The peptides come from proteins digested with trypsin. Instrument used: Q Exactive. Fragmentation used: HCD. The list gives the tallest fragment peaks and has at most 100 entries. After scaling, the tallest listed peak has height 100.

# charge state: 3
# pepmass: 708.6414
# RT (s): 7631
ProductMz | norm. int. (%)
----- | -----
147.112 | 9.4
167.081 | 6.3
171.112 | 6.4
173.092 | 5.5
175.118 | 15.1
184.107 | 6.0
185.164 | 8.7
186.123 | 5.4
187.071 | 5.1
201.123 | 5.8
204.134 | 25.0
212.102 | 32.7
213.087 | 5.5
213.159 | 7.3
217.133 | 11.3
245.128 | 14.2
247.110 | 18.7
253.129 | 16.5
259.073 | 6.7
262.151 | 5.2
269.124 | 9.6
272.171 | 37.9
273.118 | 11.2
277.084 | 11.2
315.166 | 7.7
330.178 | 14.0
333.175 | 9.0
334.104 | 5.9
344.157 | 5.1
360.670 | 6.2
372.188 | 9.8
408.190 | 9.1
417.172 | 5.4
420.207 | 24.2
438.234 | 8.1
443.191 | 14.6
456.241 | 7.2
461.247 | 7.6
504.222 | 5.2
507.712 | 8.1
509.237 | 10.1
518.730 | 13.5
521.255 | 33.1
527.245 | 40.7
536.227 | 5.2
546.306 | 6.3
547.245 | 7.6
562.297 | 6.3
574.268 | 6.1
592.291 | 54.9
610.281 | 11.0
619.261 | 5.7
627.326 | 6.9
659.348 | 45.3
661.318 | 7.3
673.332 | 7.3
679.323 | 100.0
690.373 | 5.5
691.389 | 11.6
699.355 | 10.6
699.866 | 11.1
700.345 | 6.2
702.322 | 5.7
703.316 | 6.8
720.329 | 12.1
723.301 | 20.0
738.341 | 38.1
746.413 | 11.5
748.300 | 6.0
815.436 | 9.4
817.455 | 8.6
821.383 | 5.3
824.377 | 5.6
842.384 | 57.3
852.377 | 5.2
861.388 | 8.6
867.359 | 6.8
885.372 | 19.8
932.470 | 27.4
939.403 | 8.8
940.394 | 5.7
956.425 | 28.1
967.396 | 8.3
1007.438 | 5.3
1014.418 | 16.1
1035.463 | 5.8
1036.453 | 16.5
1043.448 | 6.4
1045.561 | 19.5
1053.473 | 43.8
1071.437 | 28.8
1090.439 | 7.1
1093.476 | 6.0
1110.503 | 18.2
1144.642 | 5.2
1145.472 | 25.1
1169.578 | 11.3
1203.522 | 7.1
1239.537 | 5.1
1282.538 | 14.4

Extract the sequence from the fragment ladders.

The precursor sits at m/z 708.6414 with charge 3+, so the neutral mass is 2122.902 Da.

Beginning at water plus a proton (19.018), read the y ions from the C-terminus:
y1 147.112: +128.094 = K
y2 204.134: +57.022 = G
y3 333.175: +129.041 = E
y4 420.207: +87.032 = S
y5 521.255: +101.048 = T
y6 592.291: +71.036 = A
y7 679.323: +87.032 = S
y8 842.384: +163.061 = Y
y9 956.425: +114.041 = N
y10 1053.473: +97.048 = P
y11 1110.503: +57.030 = G
y12 1239.537: +129.034 = E
The whole peptide (MH+) lies 884.37 above the last y ion, matching a stretch that the mass alone does not identify

b ladder, read from the N-terminal end, beginning with a proton (1.007):
b2 245.128: +244.121 = a gap (could be F + P, or L/I + M, in either order)
b3 408.190: +163.062 = Y
b4 509.237: +101.047 = T
b5 610.281: +101.044 = T
b6 738.341: +128.060 = Q
b7 885.372: +147.031 = M(+15.99)
b8 1014.418: +129.046 = E
b9 1071.437: +57.019 = G
b11 1282.538: +211.101 = a gap (could be N + P, in either order)

The steps fix <gap 244.121>YTTQM(+15.99)EGPNYSATSEGK, where a mass stands for residues that they leave open.

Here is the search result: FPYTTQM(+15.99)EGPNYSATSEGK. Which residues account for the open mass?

FP accounts for the 244.121 gap (calc. 244.121).
Peptide mass: 2122.915 Da (calculated).

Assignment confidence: 95%
Other candidates: PFYTTQM(+15.99)EGPNYSATSEGK 5%
Peak identities for the first candidate:
147.112	y1
204.134	y2
333.175	y3
420.207	y4
521.255	y5
592.291	y6
679.323	y7
842.384	y8
956.425	y9
1053.473	y10
527.245	y10^2
1110.503	y11
1239.537	y12
940.394	y17^2
245.128	b2
408.190	b3
509.237	b4
610.281	b5
738.341	b6
885.372	b7
1014.418	b8
1071.437	b9
1282.538	b11
186.123	y2-H2O
315.166	y3-H2O
504.222	y5-NH3
661.318	y7-H2O
824.377	y8-H2O
939.403	y9-NH3
1035.463	y10-H2O
1036.453	y10-NH3
518.730	y10-NH3^2
1093.476	y11-NH3
547.245	y11-NH3^2
720.329	b6-H2O
821.383	b7-CH4SO
867.359	b7-H2O
1007.438	b9-CH4SO
217.133	a2
1043.448	a9
173.092	int. AT
184.107	int. PN-CO
187.071	int. EG
212.102	int. PN
259.073	int. M(+15.99)E-H2O
269.124	int. GPN
277.084	int. M(+15.99)E
334.104	int. M(+15.99)EG